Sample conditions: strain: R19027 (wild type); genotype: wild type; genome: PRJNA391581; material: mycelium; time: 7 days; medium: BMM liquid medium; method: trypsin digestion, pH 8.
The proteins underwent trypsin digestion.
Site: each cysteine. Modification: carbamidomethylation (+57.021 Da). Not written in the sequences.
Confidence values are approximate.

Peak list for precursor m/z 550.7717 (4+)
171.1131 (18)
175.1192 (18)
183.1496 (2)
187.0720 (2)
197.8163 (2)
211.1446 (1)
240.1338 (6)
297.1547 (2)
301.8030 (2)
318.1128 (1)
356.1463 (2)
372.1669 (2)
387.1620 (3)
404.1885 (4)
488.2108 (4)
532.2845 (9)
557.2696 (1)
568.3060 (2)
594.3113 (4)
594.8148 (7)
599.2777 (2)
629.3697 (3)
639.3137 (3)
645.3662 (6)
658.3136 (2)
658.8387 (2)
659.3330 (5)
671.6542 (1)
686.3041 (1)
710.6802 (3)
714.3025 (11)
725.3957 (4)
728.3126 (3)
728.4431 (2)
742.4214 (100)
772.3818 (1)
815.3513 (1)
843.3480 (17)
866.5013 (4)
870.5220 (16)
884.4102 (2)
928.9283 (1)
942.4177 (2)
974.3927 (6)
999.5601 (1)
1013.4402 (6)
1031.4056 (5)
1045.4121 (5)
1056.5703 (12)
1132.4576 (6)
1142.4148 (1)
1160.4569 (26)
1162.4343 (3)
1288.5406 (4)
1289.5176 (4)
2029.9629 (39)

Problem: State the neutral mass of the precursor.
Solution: Taking the proton mass 1.00728 off the m/z and then multiplying by 4 gives 2199.058 Da.

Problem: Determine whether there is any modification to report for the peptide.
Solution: No modifications to list.

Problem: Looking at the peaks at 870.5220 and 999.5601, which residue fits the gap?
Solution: Delta = 129.0381; match: glutamate (E) (residue mass 129.0426).

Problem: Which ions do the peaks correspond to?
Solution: 175.1192 = y1, 404.1885 = y3, 532.2845 = y4, 645.3662 = y5, 742.4214 = y6, 870.5220 = y7, 999.5601 = y8, 1056.5703 = y9, 594.3113 = y10++, 658.8387 = y11++, 2029.9629 = y17, 171.1131 = b2, 557.2696 = b5, 658.3136 = b6, 884.4102 = b8, 387.1620 = y3-NH3, 725.3957 = y6-NH3, 183.1496 = int PL-CO, 187.0720 = int GE, 211.1446 = int PL, 318.1128 = int EMG, 356.1463 = int PEE, 488.2108 = int DDRT, 568.3060 = int PLKND

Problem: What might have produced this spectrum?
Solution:
1. AVDDRTPEEMGEKPLKNDR - 99%

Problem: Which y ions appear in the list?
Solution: y1, y3, y4, y5, y6, y7, y8, y9, y10, y11 and y17.

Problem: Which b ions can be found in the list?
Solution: b2, b5, b6 and b8.